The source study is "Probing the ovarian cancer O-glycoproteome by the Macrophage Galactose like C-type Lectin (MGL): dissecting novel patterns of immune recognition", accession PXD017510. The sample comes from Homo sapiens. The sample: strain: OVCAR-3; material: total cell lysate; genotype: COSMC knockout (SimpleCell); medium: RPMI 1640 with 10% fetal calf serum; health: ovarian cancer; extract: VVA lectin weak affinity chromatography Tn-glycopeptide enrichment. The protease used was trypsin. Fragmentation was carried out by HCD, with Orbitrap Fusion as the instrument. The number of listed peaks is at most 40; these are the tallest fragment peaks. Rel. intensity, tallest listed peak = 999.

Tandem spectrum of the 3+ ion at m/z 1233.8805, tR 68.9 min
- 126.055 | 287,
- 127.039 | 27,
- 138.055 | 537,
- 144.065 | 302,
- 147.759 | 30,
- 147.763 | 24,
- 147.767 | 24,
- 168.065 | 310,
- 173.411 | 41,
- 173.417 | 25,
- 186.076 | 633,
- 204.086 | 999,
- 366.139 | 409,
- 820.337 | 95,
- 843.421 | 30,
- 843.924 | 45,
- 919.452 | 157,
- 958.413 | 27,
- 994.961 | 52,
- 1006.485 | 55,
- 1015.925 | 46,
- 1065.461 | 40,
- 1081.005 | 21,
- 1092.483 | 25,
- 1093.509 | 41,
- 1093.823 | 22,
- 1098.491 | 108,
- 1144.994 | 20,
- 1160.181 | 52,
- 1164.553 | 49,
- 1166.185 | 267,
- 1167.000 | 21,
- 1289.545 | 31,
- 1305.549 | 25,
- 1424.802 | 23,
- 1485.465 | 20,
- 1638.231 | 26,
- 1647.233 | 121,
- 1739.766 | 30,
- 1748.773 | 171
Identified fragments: no ion series assigned
Peptide call: no confident match
Precursor neutral mass: 3698.620 Da